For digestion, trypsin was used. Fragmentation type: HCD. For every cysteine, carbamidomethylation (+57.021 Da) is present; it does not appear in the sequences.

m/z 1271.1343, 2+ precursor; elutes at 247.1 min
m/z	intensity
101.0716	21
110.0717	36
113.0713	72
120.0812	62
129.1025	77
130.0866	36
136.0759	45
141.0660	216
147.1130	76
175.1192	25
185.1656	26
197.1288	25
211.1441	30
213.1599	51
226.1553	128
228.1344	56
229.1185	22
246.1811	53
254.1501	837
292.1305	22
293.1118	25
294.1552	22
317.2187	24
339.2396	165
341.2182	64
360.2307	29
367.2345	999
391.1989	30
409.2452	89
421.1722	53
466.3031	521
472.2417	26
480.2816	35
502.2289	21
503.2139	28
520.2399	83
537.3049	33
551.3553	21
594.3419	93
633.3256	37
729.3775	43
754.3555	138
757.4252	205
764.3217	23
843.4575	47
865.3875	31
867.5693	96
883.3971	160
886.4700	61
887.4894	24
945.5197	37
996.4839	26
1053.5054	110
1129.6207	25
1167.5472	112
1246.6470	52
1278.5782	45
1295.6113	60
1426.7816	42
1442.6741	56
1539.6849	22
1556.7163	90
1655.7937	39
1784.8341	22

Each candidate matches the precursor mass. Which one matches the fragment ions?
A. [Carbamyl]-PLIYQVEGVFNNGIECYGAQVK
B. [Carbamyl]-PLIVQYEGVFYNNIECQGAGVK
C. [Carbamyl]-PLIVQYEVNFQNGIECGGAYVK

(C)

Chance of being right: 0.99
Fragment assignments:
immonium Q: 101.0716
a1: 113.0713
immonium F: 120.0812
y1-H2O: 129.1025
y1-NH3: 130.0866
immonium Y: 136.0759
b1: 141.0660
y1: 147.1130
int. IV-CO: 185.1656
int. IV: 213.1599
a2: 226.1553
int. VQ: 228.1344
int. EV: 229.1185
y2: 246.1811
b2: 254.1501
int. QY: 292.1305
int. YE: 293.1118
a3: 339.2396
int. IVQ: 341.2182
b3: 367.2345
int. VQY: 391.1989
y3: 409.2452
int. QYE: 421.1722
b4: 466.3031
y4: 480.2816
int. VQYE: 520.2399
y5: 537.3049
y7: 754.3555
b6: 757.4252
y8-H2O: 865.3875
y8: 883.3971
b7: 886.4700
y9: 996.4839
y10: 1053.5054
y11: 1167.5472
b10: 1246.6470
y12-NH3: 1278.5782
y12: 1295.6113
y13: 1442.6741
y14-NH3: 1539.6849
y14: 1556.7163
y15: 1655.7937
y16: 1784.8341